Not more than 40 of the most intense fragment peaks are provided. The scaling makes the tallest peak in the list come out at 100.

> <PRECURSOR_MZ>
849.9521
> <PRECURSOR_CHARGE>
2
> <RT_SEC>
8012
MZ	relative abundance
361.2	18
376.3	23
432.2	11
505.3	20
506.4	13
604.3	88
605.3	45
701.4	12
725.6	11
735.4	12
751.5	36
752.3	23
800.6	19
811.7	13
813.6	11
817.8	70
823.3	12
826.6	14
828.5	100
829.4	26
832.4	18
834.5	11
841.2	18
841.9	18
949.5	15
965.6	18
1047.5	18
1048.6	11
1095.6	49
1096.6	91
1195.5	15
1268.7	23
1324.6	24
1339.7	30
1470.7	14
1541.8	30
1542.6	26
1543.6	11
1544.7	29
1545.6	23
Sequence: [TMT6plex]-MAGDFVNMVEK[TMT6plex] (prob. 0.99)
PTMs: a TMT 6/10/11-plex tag on the N-terminus and a TMT 6/10/11-plex tag on K11
Chemical formula: C69[13C]8H125N15[15N]2O21S2
Protein: 60 kDa heat shock protein, mitochondrial (HSPD1, P10809)
Residues: 506-516
Specificity: one end was not made by the enzyme
Order taken from the database: G3-D4, V6-N7, M8-V9
Peak labels: 376.3 y(1); 505.3 y(2); 735.4 y(4); 1095.6 y(7); 361.2 b(1); 432.2 b(2); 751.5 b(5); 604.3 b(4) or y(3); 832.4 b(6)-H2O or y(5)-NH3; 841.2 prec-H2O^2+; 752.3 b(5) isotope

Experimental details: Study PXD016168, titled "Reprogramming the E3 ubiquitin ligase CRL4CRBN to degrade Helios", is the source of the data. Source organism: Homo sapiens. Experimental condition: run type: fraction series; strain: Jurkat; material: cells; health: T-cell acute lymphoblastic leukemia cell line; time: 4 hours; tmt channels: vehicle (DMSO) x3, ALV1 1 µM, ALV2 1 µM; fraction: 3. Proteins were subjected to digestion with trypsin. Instrument: Orbitrap Fusion Lumos, CID. Fragment tolerance: 0.5 m/z.